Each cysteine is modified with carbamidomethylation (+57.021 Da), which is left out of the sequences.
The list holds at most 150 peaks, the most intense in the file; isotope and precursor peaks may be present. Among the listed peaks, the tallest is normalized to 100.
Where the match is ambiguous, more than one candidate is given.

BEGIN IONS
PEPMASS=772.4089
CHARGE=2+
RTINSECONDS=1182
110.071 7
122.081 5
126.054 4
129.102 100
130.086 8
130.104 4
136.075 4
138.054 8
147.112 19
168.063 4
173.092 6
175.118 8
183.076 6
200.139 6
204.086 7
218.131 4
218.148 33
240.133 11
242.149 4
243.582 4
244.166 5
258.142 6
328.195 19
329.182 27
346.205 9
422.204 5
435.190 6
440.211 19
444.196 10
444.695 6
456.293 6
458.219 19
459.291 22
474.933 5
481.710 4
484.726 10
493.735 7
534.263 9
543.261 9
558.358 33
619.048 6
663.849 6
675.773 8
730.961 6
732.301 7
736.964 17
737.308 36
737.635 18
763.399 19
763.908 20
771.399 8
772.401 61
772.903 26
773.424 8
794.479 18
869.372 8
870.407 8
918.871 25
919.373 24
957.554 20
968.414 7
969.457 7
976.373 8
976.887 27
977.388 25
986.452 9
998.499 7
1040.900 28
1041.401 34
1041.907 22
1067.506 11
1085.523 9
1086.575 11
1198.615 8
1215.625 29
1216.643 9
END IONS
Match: EAKEEYHVVIQAK (confidence 0.99)
Molecular formula: C69H110N18O22; Theoretical neutral mass: 1542.8042 Da; Error: -0.6 ppm; Bonds covered: 10 of 12; Source protein: Cadherin-11 (CDH11, P55287); Residues: 227-239; Species: Homo sapiens; Precursor neutral mass: 1542.803 Da; Order not fixed by the main ion series: E1-K3
Peak labels:
110.07	imm. H
129.10	y1-18
130.09	y1-17
130.10	y1-18 iso1
136.08	imm. Y
147.11	y1
173.09	a2
183.08	b2-18
200.14	y2-18
218.15	y2
240.13	internal KE-18
242.15	internal IQ
258.14	internal KE
328.20	y3-18
329.18	b3
346.21	y3
435.19	b7-18^2
440.21	b4-18
444.20	b7^2
444.70	b7^2 iso1
458.22	b4
459.29	y4
484.73	b8-18^2
493.74	b8^2
534.26	b9-18^2
543.26	b9^2
558.36	y5
663.85	b11^2
763.40	p-18^2
763.91	p-17^2
772.40	p^2
772.90	p^2 iso1
794.48	y7
869.37	b7-18
957.55	y8
986.45	b8
1067.51	b9-18
1085.52	b9
1086.58	y9
1198.62	b10
1215.63	y10

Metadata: The sample derives from Homo sapiens. Sample conditions: material: urine; method: MStern blot, Q Exactive, 75 min gradient, DDA. Enzyme: trypsin. The peptide ions were fragmented by HCD.